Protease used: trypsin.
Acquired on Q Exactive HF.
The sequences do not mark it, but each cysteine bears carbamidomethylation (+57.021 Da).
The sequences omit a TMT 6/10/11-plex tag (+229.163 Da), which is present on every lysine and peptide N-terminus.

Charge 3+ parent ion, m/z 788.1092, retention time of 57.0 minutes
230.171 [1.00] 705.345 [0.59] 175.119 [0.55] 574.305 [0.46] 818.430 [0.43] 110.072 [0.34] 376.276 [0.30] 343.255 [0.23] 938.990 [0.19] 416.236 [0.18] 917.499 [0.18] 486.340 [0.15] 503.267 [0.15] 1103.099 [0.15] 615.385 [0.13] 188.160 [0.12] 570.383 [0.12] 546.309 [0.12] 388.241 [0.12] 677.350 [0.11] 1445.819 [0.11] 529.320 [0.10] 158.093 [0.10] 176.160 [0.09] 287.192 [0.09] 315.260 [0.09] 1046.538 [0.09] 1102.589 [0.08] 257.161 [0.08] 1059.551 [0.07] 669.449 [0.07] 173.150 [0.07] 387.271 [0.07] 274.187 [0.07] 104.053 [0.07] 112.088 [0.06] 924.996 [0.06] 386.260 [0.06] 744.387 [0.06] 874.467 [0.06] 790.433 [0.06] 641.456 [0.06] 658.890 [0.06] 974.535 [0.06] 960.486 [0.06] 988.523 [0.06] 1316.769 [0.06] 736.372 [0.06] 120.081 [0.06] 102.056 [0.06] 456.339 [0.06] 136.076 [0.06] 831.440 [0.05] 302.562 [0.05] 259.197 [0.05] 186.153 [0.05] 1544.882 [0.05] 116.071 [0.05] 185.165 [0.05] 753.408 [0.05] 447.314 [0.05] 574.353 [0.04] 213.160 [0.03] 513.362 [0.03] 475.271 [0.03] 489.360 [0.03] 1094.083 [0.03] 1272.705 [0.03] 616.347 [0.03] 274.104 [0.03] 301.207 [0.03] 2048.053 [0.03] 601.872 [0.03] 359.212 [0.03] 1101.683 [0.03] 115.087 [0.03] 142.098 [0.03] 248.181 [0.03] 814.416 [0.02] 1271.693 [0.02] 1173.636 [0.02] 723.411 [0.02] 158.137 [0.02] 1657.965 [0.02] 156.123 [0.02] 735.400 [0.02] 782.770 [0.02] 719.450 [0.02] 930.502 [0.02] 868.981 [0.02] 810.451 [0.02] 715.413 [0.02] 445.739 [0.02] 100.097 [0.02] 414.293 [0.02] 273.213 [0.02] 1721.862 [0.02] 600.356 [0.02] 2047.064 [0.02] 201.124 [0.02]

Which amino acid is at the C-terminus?
R = arginine.

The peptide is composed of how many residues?
Number of residues: 17.

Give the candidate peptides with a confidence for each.
GESAMLVENTKEEVIVR, 99%

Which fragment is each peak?
imm. E: 102.056
imm. M: 104.053
imm. R-17: 112.088
y1-17: 158.093
y1: 175.119
internal LV-28: 185.165
internal LV: 213.160
tag ion: 230.171
y2-17: 257.161
a1: 259.197
y2: 274.187
b1: 287.192
y3: 387.271
a2: 388.241
b2: 416.236
a3: 475.271
y4: 486.340
b3: 503.267
a4: 546.309
b4: 574.305
y8(2+): 601.872
y5: 615.385
internal KEE: 616.347
y9(2+): 658.890
a5: 677.350
b5: 705.345
y10(2+): 723.411
a6: 790.433
b6: 818.430
b12(2+): 874.467
b7: 917.499
b13(2+): 938.990
b14(2+): 988.523
b8: 1046.538
y7: 1101.683
y9: 1316.769
y10: 1445.819
y11: 1544.882
y12: 1657.965

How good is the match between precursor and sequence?
The calculated m/z comes out at 788.1066, for an error of +3.3 ppm.